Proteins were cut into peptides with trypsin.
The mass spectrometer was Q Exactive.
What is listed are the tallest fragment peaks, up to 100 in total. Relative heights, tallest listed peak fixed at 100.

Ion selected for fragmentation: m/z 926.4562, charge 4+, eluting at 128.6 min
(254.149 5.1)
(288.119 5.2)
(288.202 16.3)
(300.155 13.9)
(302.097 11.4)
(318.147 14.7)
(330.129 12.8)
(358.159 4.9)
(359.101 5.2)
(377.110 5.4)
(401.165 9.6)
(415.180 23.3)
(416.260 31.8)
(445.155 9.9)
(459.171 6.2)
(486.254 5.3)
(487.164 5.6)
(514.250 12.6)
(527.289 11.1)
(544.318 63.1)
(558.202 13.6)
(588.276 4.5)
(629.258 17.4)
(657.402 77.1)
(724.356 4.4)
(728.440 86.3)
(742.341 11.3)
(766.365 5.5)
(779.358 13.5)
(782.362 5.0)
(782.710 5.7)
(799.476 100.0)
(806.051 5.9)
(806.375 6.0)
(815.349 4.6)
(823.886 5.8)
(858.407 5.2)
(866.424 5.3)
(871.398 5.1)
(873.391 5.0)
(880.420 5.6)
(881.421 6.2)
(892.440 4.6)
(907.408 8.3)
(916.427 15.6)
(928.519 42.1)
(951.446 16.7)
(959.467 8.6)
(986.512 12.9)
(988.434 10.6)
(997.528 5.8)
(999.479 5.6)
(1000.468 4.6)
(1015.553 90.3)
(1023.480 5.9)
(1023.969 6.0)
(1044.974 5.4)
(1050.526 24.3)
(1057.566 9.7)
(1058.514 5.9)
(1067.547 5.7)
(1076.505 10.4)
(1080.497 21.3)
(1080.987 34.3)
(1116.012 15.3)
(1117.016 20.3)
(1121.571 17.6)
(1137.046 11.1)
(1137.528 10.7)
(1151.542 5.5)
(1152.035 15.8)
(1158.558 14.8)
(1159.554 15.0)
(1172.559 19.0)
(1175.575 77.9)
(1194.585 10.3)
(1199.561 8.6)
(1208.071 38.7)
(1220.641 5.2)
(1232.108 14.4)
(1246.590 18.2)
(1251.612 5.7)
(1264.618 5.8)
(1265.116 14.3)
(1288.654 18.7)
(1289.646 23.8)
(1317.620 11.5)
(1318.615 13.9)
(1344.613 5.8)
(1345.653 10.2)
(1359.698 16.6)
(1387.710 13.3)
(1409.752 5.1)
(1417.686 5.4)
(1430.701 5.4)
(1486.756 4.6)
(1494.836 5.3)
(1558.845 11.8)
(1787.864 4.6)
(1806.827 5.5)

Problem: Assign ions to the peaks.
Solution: 288.119 [internal ASE], 288.202 [y2], 300.155 [b3], 302.097 [internal ADD], 330.129 [internal DDV], 358.159 [internal DLE], 359.101 [internal C(cam)SE-H2O], 377.110 [internal C(cam)SE], 401.165 [internal ADDV], 415.180 [b4], 416.260 [y3], 445.155 [internal DDVD], 486.254 [a5], 514.250 [b5], 527.289 [y4-NH3], 544.318 [y4], 657.402 [y5], 724.356 [b7-H2O], 728.440 [y6], 799.476 [y7], 871.398 [b8], 880.420 [y33++++], 928.519 [y8], 997.528 [y9-H2O], 1015.553 [y9], 1080.497 [b21++], 1137.046 [b22++], 1151.542 [b11-H2O], 1158.558 [y10-NH3], 1159.554 [y10-NH3 iso1], 1172.559 [b23++], 1175.575 [y10], 1199.561 [b24-NH3++], 1208.071 [b24++], 1264.618 [b25++], 1265.116 [b25++ iso1], 1288.654 [y11], 1289.646 [y11 iso1], 1344.613 [b26++], 1359.698 [y12]

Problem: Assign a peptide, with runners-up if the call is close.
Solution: LADDVDLEQVASETHGHVGADLAALC(cam)SEAALQQIR
Conf.: 0.99
Other contenders: nothing close